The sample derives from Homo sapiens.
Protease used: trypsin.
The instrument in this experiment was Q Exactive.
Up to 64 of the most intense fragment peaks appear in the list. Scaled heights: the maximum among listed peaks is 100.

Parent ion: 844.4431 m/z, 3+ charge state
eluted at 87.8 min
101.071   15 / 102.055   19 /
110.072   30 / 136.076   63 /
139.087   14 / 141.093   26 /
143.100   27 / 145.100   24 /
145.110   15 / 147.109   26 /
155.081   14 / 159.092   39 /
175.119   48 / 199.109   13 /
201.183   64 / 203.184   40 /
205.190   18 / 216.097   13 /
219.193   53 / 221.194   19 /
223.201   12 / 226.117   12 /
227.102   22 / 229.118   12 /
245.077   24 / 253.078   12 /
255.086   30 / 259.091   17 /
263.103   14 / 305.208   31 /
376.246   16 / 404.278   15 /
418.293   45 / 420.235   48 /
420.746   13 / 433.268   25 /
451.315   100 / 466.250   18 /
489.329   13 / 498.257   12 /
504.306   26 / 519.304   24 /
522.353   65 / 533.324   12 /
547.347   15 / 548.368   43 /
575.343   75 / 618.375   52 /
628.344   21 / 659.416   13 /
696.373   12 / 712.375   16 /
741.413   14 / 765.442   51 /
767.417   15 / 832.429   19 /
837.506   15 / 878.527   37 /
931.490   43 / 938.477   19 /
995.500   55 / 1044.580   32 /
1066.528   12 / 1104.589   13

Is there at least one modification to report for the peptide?
Yes, the peptide has an iTRAQ 8-plex tag on the N-terminus.

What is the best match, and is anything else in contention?
[iTRAQ8plex]-DVVFLIDGSQSAGPEFQYVR
Posterior probability: 99%

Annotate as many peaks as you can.
mz,ion
136.076,imm Y
995.500,y(8)
618.375,b(3)
765.442,b(4)
420.235,b(1)
175.119,y(1)
878.527,b(5)
519.304,b(2)
102.055,imm E
938.477,y(7)
712.375,y(5)
101.071,imm Q
216.097,int SAG
1066.528,y(9)
226.117,int AGP
498.257,y(8)^2

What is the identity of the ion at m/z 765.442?
Peak m/z 765.442 -> b(4): the first 4 residues (DVVF), charge 1+.